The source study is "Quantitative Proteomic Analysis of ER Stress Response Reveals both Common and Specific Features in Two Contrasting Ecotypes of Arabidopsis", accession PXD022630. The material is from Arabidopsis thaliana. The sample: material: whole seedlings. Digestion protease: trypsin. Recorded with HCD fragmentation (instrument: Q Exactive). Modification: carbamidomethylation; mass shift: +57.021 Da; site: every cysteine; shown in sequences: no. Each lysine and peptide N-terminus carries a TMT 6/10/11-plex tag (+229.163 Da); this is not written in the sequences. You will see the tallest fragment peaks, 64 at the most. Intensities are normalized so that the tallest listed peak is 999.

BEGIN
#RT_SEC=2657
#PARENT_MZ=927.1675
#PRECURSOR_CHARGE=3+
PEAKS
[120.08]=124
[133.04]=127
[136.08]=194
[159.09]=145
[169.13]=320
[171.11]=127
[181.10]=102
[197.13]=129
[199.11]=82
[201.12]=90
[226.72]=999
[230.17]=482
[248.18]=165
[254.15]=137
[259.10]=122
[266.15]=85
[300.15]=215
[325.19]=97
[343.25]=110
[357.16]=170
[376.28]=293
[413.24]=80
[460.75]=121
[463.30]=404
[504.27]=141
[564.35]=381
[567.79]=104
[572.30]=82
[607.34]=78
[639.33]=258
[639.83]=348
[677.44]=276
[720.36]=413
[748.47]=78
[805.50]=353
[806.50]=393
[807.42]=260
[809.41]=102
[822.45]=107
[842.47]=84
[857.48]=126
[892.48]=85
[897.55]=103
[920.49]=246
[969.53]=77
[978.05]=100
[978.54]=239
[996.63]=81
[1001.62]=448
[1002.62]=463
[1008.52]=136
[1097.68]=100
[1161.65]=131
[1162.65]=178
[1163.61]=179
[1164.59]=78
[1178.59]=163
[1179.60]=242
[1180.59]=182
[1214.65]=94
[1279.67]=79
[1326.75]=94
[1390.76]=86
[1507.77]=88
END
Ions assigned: y1 +K = 376.28, y2 +S = 463.30, y3 +T = 564.35, y4 +L = 677.44, y5 +A = 748.47, y6 +G = 805.50, y8 +PV = 1001.62, y9 +C = 1161.65, b1 +L = 343.25, b5 = 807.42, b6 +L = 920.49, b9 +SGN = 1178.59, b11 +VI = 1390.76, y17-H2O^2 = 978.05, y17-NH3^2 = 978.54, b11-CH4SO = 1326.75, int. PVG = 254.15, int. SGN = 259.10, int. PVGA = 325.19, int. CPV = 357.16, Imm-C(cam) = 133.04, whole tag = 230.17, y8 13C = 1002.62, y9 13C = 1162.65
Possible sequences: {"LM[Oxidation]TSELSGNVIDICPVGALTSK": 0.99}
PTMs: oxidation on M2; Chemical formula: C114[13C]8H209N27[15N]2O39S2; Calculated monoisotopic mass: 2778.4913 Da; Error: -3.8 ppm; Matched intensity: 45%; Bonds covered: 13 of 21; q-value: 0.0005; Stretches of unproven order: M2-E5, S7-N9, V10-I11, D12-I13, P15-V16